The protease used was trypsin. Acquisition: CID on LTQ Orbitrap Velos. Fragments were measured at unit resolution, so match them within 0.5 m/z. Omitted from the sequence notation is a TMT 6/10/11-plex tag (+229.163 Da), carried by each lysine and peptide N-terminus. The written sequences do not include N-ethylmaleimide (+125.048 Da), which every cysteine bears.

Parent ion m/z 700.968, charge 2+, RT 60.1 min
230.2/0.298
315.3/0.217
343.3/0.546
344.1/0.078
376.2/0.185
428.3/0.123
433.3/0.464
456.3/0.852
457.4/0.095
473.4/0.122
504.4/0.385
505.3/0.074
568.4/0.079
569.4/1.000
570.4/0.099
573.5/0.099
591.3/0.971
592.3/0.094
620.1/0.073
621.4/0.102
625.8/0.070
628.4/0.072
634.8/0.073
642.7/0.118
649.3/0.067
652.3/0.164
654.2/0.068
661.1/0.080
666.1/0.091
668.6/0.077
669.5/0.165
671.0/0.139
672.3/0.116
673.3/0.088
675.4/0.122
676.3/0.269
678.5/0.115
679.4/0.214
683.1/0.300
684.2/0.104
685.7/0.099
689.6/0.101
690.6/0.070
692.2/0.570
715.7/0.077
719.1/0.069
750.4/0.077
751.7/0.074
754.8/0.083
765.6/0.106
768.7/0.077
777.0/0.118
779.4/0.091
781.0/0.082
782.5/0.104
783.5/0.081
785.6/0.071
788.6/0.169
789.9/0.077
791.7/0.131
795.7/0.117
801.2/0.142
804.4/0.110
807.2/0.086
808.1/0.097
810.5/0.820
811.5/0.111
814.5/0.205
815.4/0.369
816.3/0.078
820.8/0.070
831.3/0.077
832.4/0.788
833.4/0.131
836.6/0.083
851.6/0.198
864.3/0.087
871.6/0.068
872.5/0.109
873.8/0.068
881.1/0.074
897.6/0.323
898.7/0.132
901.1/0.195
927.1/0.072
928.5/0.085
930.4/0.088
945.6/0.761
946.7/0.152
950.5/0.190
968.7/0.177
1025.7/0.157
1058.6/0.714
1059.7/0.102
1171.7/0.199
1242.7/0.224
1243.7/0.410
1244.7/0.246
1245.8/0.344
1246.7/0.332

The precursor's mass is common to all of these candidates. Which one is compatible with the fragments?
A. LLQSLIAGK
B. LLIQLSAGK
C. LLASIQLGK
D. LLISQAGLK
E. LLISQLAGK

LLIQLSAGK, candidate B. Matching b and y ions: 12 for A, 15 for B, 9 for C, 9 for D and 13 for E.

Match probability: 99%
Fragment ions: a1+ at 315.3, b1+ at 343.3, y1+ at 376.2, a2+ at 428.3, y2+ at 433.3, b2+ at 456.3, b2+ iso1 at 457.4, y7++ at 473.4, y3+ at 504.4, y3+ iso1 at 505.3, b3+ at 569.4, b3+ iso1 at 570.4, y4+ at 591.3, y4+ iso1 at 592.3, b4-H2O+ at 679.4, prec-H2O++ at 692.2, a5+ at 782.5, b5+ at 810.5, b5+ iso1 at 811.5, y6-H2O+ at 814.5, y6-NH3+ at 815.4, y6-NH3+ iso1 at 816.3, y6+ at 832.4, y6+ iso1 at 833.4, b6+ at 897.6, b6+ iso1 at 898.7, y7-NH3+ at 928.5, y7+ at 945.6, y7+ iso1 at 946.7, b7-H2O+ at 950.5, b7+ at 968.7, b8+ at 1025.7, y8+ at 1058.6, y8+ iso1 at 1059.7